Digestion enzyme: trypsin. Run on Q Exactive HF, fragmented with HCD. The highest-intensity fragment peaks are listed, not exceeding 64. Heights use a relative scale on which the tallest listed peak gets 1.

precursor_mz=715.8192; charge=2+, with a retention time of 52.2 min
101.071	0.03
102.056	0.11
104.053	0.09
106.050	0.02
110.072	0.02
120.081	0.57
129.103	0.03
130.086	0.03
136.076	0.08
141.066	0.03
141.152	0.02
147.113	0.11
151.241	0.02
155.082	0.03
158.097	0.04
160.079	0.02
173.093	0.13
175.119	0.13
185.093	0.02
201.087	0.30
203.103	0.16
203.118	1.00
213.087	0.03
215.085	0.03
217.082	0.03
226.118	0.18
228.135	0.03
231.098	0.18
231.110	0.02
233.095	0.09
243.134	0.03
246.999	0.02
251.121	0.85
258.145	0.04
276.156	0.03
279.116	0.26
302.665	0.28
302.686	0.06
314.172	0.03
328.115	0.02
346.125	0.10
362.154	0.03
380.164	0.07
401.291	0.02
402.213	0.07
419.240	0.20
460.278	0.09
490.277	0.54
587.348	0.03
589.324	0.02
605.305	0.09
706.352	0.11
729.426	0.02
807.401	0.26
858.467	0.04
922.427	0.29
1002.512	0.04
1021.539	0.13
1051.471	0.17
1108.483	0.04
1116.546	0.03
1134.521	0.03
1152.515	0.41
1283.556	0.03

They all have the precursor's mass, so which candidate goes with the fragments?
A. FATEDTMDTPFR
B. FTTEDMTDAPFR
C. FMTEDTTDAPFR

C, that is, FMTEDTTDAPFR. b and y ions matched to peaks: 3 for A, 6 for B and 12 for C.

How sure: very high
Identified fragments:
* 102.06 = E immonium
* 104.05 = M immonium
* 120.08 = F immonium
* 175.12 = y1
* 185.09 = internal-TT-H2O
* 203.10 = internal-TT
* 213.09 = internal-TE-H2O
* 215.09 = internal-MT-H2O
* 217.08 = internal-DT
* 231.10 = internal-TE
* 233.10 = internal-MT
* 251.12 = a2
* 279.12 = b2
* 328.12 = internal-TED-H2O
* 346.13 = internal-TED
* 362.15 = b3-H2O
* 380.16 = b3
* 402.21 = y3-NH3
* 419.24 = y3
* 490.28 = y4
* 605.31 = y5
* 706.35 = y6
* 807.40 = y7
* 922.43 = y8
* 1051.47 = y9
* 1152.52 = y10
* 1283.56 = y11